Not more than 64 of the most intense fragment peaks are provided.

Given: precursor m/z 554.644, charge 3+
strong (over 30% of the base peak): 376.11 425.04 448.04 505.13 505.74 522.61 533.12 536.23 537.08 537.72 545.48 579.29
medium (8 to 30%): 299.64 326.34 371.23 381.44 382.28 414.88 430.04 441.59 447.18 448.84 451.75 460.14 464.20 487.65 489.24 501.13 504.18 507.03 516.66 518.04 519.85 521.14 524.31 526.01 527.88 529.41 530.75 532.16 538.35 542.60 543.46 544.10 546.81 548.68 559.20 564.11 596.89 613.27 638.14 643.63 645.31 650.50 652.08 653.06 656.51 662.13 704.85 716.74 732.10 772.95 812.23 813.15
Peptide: [TMT6plex]-ESLPPEQFEK[TMT6plex]
Probability correct: 0.99
Elemental formula: C70[13C]8H122N14[15N]2O23
Calculated monoisotopic mass: 1660.9078 Da
Explained intensity: 18%
Bonds covered: 5 of 9
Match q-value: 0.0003
Protein match: Peroxisomal biogenesis factor 19 (PEX19, P40855)
Protein positions: 208-217
Observed mass: 1660.910 Da
Residues the ladder does not order: E1-L3, P4-E6
Assigned peaks:
  376.11 y1 +K[TMT6plex]
  505.13 y2 +E
  559.20 b3 +[TMT6plex]-ESL
  441.59 b6(2+) +PPE
  505.74 b7(2+) +Q
  579.29 b8(2+) +F
  652.08 y3 or y9(2+)

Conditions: The sample comes from Homo sapiens. Sample details: material: cells (streptavidin-enriched proximity-labeled proteins); genotype: doxycycline-inducible AT1R-APEX overexpression; extract: biotin-streptavidin enrichment; method: TMT multiplexed labeling, Orbitrap. The peptides come from proteins digested with trypsin. These are CID spectra. Fragment masses are of low resolution, good to about 0.5 m/z.